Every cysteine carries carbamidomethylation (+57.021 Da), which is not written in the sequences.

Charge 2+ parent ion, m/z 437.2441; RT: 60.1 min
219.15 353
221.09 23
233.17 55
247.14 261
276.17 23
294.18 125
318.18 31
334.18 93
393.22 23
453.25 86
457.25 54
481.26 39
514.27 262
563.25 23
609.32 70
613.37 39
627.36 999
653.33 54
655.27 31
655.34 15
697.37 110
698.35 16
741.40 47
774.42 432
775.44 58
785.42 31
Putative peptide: VFLGYFK 0.99
Formula: C46H64N8O9 | Monoisotopic mass: 872.4796 Da | Precursor error: -6.8 ppm | Intensity explained: 79% | Bond coverage: 5 of 6 | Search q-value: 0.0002 | Precursor neutral mass: 872.474 Da
Ions assigned: 219.15 [a2], 247.14 [b2], 276.17 [y2-H2O], 294.18 [y2], 318.18 [int FLG], 334.18 [int LGY], 457.25 [y3], 514.27 [y4], 627.36 [y5], 774.42 [y6]

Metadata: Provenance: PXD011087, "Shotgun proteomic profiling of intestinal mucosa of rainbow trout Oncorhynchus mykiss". Sample: Oncorhynchus mykiss. Sample conditions: material: posterior intestinal mucosa; treatment: mock exposure (sterile tryptic soya broth); time: 3 days post exposure; extract: FASP tryptic digest. Digestion enzyme: trypsin. Recorded on TripleTOF 5600.